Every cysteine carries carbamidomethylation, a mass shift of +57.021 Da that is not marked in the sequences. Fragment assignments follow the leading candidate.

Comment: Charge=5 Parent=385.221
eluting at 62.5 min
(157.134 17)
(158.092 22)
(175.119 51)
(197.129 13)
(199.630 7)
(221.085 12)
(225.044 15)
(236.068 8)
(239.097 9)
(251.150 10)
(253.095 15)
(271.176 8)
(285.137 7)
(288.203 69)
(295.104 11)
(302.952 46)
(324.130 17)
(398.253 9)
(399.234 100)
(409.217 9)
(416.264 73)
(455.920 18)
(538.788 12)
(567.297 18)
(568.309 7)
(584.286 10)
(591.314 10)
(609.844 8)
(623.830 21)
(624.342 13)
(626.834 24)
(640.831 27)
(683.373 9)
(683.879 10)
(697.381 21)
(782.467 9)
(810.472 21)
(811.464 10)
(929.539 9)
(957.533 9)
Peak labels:
175.12 → y1 +R
288.20 → y2 +I
416.26 → y3 +Q
584.29 → b5
538.79 → b10^2
623.83 → b12^2 +LG
697.38 → b13^2 +F
158.09 → y1-NH3
271.18 → y2-NH3
398.25 → y3-H2O
399.23 → y3-NH3
157.13 → a2
251.15 → int(LH)
253.10 → int(DH)
285.14 → int(HF)
324.13 → int(ADH)
Possible sequences: {"LADHFGGKLHLGFIQIR": "fairly confident"}
Mods: none
Elemental formula: C90H140N26O21
Matched intensity: 58%
Bond coverage: 7 of 16
Organism: Homo sapiens
Neutral mass: 1921.069 Da
Stretches of unproven order: L1-F5, G6-H10, L11-G12

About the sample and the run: The sample comes from Homo sapiens. Sample details: strain: HEK293; material: cells; extract: FLAG immunoprecipitation. The proteins were cleaved with trypsin. Fragmentation by HCD; spectra measured on Q Exactive HF.